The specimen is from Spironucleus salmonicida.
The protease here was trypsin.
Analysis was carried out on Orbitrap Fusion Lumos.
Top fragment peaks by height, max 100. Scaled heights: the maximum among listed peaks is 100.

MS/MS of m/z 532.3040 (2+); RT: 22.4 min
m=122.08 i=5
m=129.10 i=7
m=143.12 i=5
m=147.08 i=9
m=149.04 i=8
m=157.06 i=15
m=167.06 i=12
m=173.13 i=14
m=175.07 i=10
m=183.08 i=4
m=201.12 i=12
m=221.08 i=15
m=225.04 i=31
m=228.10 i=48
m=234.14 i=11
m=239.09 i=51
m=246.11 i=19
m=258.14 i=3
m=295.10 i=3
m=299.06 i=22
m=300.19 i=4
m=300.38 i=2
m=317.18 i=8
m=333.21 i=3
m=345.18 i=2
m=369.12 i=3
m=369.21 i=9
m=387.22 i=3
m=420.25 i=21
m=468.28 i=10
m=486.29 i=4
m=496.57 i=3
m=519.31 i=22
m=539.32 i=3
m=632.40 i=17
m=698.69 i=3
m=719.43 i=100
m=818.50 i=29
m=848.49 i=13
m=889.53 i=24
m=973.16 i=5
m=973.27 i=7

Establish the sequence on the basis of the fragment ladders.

The 2+ precursor ion, m/z 532.3040, has neutral mass 1062.593 Da.

y ladder, read from the C-terminal end, beginning with water plus a proton (19.018):
y2 234.14: +215.12 = a gap that may be K + S (this step gives no order)
y3 333.21: +99.07 = V
y4 420.25: +87.04 = S
y5 519.31: +99.06 = V
y6 632.40: +113.09 = L/I
y7 719.43: +87.03 = S
y8 818.50: +99.07 = V
y9 889.53: +71.03 = A
From the last y ion to the intact peptide (MH+): 174.07 = tentatively S + S

b series, read from the N-terminus, starting from a proton (1.007):
b2 175.07: +174.06 = a gap that may be A + C, or S + S (this step gives no order)
b3 246.11: +71.04 = A
b4 345.18: +99.07 = V

That gives [gap 174.06]AVSLVSV[gap 215.12]; these steps do not settle the rest. L = Leu or Ile.

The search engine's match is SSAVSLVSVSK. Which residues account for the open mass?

174.06 Da is SS, whose residues add up to 174.064.
215.12 Da is SK, whose residues add up to 215.127.
Total: 1062.592 Da calculated, 1062.593 Da from the precursor.

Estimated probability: 0.99
Fragment matches: y2 234.14 | y3 333.21 | y4 420.25 | y5 519.31 | y6 632.40 | y7 719.43 | y8 818.50 | y9 889.53 | b2 175.07 | b3 246.11 | b4 345.18 | y1-H2O 129.10 | b2-H2O 157.06 | b3-H2O 228.10 | a2 147.08 | a4 317.18 | int(SL-CO) 173.13 | int(SL) 201.12 | int(SAV) 258.14 | int(VSL) 300.19 | int(SLVS) 387.22